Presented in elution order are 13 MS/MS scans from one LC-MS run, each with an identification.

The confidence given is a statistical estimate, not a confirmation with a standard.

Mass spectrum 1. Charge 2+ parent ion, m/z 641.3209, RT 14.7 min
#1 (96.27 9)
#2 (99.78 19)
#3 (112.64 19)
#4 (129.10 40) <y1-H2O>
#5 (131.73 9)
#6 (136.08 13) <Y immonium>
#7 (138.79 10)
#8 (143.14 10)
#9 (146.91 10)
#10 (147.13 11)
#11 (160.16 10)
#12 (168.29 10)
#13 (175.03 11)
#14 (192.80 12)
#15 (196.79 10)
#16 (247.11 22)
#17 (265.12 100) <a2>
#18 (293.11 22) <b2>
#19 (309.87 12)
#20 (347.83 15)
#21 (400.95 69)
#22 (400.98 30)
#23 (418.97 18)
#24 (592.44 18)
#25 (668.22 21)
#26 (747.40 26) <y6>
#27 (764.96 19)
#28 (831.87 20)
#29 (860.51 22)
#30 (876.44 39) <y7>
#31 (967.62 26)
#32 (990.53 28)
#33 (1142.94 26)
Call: EYIEDNKKDK
Confidence: 90%

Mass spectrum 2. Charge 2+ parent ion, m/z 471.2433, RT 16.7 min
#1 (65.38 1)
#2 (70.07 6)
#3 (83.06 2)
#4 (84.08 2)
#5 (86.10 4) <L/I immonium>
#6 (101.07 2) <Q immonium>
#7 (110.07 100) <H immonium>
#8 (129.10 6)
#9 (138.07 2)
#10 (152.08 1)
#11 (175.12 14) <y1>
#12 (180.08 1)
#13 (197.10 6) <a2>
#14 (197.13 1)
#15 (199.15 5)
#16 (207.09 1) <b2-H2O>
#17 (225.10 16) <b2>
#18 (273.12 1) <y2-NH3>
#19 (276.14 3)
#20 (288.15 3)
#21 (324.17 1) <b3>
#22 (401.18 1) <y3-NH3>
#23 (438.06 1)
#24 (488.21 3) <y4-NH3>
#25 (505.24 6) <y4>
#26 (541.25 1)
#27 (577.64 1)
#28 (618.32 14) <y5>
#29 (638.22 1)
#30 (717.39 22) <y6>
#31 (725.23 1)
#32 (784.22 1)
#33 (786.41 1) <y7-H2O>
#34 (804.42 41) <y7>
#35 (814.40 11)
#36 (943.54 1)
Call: HSVISQDR
Confidence: 99%
Protein match: Hemicentin-1 (A0A5K4FDL1)

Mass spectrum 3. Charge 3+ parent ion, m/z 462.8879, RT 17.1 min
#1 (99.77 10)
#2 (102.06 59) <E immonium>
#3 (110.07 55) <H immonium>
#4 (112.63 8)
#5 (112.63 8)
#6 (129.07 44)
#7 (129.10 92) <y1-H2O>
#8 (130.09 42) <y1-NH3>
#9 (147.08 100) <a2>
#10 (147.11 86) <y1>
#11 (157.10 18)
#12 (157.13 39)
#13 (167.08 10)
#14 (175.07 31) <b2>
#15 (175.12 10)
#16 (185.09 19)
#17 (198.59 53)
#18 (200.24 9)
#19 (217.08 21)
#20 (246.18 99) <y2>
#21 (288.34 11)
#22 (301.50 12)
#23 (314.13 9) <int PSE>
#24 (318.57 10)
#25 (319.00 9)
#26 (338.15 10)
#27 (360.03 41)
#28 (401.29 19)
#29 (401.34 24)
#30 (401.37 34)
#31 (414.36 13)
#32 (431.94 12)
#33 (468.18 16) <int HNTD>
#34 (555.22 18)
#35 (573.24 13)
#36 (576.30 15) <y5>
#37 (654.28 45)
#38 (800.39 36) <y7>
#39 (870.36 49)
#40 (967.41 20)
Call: SSPSEVSHNTDVK
Confidence: 90%
Protein match: Putative signal transducing adapter molecule (Stam) (G4VN39)

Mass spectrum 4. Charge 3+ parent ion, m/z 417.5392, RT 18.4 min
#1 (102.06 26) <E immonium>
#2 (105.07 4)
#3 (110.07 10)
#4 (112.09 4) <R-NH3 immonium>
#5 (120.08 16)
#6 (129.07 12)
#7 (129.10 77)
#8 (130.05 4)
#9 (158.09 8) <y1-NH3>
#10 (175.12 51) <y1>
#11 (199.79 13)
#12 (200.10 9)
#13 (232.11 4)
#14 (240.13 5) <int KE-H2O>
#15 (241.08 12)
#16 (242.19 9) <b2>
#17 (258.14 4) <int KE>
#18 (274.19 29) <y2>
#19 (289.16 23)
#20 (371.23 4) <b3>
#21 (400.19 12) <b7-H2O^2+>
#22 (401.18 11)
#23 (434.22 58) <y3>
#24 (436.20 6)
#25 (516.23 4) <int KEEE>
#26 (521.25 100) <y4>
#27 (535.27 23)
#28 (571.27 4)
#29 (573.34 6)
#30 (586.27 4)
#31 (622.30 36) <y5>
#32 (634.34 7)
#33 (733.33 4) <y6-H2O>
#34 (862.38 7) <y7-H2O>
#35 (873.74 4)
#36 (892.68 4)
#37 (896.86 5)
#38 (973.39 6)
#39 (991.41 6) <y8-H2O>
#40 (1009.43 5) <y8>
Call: LKEEETSC[Carbamidomethyl]VR
Confidence: 99%
Protein match: Transmembrane protein (A0A5K4F4A3)

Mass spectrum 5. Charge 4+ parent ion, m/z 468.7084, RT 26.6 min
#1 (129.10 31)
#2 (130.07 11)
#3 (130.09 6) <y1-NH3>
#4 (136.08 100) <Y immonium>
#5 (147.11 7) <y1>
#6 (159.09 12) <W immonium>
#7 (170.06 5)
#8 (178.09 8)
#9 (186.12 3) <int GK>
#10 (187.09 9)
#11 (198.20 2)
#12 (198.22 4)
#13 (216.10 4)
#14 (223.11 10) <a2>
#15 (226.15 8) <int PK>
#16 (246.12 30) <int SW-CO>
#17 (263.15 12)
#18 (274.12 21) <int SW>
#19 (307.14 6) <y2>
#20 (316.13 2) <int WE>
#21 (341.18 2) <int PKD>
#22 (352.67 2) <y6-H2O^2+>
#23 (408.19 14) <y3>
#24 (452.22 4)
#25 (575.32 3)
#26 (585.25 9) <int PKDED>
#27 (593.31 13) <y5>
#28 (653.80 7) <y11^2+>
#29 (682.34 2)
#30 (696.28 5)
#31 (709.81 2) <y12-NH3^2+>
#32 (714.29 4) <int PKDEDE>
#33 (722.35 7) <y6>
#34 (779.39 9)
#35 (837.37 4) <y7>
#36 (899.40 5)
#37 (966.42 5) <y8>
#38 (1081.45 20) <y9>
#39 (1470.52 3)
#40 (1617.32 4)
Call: YSWEPKDEDEGKTC[Carbamidomethyl]K
Confidence: 99%
Protein match: Large ribosomal subunit protein uL22 (G4VMA5)

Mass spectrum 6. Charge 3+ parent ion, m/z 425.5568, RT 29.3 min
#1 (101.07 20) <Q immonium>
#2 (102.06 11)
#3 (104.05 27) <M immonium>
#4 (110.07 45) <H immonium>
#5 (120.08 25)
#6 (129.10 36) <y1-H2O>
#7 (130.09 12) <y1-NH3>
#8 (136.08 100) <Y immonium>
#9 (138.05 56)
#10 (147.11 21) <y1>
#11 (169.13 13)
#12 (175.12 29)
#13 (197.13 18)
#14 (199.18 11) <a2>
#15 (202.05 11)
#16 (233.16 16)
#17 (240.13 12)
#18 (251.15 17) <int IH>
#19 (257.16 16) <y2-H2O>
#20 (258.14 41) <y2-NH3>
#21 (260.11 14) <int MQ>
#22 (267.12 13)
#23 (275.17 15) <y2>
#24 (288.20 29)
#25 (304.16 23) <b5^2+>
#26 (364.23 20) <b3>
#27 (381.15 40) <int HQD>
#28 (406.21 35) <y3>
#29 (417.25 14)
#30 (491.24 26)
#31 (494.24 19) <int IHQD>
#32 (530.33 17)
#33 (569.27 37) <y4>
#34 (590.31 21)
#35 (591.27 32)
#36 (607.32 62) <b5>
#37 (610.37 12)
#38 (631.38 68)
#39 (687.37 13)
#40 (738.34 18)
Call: LIHQDVYMQK
Confidence: 99%
Protein match: Eukaryotic translation initiation factor 3 subunit 5 (M67 family) (A0A3Q0KI52)

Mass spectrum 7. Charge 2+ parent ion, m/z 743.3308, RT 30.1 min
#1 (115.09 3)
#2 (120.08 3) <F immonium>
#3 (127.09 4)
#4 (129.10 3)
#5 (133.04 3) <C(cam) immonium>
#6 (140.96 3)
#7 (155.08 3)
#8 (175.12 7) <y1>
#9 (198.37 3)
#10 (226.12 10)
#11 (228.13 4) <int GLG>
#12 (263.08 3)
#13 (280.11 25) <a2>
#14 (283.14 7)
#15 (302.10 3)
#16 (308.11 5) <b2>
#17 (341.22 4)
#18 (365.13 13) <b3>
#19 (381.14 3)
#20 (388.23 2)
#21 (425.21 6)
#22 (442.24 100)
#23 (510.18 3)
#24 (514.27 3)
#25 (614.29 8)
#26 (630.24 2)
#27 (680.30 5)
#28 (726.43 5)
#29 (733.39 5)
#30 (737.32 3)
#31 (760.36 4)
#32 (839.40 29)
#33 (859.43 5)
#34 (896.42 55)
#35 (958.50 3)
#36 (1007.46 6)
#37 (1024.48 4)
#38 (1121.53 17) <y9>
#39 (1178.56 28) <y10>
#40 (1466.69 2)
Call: FC[Carbamidomethyl]GLGVHDYDFR
Confidence: 90%
Protein match: MIT domain-containing protein (A0A3Q0KEX9)

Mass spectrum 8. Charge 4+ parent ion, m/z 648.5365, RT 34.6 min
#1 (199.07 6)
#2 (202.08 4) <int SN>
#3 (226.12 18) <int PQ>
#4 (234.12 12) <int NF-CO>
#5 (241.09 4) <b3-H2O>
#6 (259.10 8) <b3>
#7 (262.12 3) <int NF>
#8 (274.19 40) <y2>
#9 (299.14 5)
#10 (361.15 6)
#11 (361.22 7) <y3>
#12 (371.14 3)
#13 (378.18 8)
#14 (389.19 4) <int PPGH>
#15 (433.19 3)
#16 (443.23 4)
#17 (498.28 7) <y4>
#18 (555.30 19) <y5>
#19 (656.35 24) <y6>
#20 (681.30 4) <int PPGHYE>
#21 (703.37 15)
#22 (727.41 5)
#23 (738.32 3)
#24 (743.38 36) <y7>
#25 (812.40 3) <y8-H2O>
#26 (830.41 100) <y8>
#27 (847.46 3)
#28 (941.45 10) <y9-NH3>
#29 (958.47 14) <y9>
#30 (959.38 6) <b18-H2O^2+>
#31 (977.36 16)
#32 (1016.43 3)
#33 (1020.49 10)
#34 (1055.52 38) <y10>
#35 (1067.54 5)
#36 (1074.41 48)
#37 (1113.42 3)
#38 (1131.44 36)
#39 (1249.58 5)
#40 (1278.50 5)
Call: GSNFGPPGHYEYDDPQSSTGHSVR
Confidence: 90%
Protein match: Putative heterogeneous nuclear ribonucleoprotein (Hnrnp) (A0A3Q0KU69)

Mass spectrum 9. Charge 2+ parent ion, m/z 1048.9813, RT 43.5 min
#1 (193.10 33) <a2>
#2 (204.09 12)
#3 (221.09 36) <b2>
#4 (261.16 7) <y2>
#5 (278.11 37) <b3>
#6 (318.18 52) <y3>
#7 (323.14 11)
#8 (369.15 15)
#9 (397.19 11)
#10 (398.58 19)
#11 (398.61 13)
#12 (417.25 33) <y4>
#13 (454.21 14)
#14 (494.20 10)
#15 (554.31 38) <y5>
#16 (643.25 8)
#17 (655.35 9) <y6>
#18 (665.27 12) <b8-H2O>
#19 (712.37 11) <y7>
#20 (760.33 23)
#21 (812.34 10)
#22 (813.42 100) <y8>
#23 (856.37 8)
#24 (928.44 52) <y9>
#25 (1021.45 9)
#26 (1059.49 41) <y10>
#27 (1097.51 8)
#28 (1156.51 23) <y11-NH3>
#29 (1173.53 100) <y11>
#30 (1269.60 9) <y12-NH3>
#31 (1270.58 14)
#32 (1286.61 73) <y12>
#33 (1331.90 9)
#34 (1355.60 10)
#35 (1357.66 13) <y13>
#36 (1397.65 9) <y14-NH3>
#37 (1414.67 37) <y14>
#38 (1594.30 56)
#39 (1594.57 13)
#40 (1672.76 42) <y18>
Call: GYGFGGGSGALNMDTGTHVGNK
Confidence: 99%
Protein match: Putative crp1/csrp1/crip1 (G4VJG3)

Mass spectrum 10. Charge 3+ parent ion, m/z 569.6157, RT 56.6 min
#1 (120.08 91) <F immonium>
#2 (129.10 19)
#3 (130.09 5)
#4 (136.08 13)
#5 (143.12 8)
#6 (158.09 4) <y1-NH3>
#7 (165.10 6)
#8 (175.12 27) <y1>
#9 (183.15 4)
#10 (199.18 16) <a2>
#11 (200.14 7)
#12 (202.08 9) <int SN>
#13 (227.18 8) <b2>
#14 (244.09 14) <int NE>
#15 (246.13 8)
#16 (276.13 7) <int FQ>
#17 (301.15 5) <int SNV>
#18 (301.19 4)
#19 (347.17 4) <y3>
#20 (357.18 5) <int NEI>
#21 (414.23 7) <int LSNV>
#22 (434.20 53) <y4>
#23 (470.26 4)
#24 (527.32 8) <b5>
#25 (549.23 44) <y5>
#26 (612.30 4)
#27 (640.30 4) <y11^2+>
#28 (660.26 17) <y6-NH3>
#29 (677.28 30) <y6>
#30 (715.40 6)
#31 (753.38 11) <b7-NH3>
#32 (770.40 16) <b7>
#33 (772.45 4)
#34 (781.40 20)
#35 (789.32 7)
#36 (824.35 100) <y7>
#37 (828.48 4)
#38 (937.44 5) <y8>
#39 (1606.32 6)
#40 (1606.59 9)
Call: ILSNVNEIFQDSGDR
Confidence: 99%

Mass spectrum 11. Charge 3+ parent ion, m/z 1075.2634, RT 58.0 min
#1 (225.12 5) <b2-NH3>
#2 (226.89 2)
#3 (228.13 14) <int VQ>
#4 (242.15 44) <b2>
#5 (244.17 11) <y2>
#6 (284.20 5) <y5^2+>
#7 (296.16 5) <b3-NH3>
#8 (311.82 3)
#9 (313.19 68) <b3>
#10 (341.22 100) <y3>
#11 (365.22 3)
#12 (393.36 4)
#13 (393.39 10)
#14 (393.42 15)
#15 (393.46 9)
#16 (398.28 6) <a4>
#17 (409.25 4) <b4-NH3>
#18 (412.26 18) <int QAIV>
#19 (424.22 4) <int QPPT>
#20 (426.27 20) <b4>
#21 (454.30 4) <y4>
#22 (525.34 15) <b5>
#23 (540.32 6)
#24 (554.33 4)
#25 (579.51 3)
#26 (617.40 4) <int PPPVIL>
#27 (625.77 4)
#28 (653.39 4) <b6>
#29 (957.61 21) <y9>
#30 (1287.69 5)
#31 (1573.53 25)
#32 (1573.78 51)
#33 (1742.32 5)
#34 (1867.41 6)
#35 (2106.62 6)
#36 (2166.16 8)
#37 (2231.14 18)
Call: LQAIVQPPTINTETQTM[Oxidation]VERPPPVILPPK
Confidence: 90%
Protein match: SH3_10 domain-containing protein (A0A5K4F489)

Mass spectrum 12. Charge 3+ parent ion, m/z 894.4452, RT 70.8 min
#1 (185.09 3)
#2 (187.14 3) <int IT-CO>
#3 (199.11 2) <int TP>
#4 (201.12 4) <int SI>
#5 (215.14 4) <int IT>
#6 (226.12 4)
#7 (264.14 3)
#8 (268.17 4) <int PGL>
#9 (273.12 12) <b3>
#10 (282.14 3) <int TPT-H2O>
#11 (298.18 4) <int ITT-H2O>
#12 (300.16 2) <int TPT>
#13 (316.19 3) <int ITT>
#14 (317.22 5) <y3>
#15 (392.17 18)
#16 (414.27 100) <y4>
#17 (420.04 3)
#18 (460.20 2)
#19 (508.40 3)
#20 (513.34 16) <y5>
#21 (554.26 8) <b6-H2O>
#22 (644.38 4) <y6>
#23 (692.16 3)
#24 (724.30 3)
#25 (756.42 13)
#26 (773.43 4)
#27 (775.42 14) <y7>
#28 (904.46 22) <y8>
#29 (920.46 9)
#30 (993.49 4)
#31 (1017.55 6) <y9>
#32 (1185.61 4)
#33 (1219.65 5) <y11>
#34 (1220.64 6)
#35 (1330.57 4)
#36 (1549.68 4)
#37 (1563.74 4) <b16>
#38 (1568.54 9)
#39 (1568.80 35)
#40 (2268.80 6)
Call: NGTPTTPAYNSTGSITTIEMMVPGLK
Confidence: 90%

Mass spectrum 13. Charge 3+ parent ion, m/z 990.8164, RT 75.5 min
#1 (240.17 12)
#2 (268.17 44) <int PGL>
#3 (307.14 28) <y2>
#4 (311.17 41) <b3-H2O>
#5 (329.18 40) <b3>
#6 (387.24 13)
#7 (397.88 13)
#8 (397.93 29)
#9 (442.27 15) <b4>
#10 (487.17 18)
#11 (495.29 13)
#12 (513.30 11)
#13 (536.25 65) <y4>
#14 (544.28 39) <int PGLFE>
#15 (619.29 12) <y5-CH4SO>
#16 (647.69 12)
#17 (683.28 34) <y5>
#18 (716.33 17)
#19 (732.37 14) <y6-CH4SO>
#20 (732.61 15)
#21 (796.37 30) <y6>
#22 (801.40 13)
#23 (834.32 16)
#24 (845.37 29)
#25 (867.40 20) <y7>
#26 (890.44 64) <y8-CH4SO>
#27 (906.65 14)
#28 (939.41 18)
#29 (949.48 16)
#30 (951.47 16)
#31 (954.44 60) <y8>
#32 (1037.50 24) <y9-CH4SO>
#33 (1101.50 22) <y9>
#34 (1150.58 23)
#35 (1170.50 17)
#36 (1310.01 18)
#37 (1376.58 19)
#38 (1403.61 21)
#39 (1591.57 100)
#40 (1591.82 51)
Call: INTLLANGEVPGLFEGDEFSALM[Oxidation]TQC[Carbamidomethyl]K
Confidence: 90%

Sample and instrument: Biological source: Schistosoma mansoni. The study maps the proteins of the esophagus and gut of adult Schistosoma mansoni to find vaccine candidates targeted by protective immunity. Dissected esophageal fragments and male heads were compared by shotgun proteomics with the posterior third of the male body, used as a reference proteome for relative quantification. Sample conditions: material: esophageal fragment; time: adult, 45 days after mouse infection. Digestion of the proteins employed trypsin.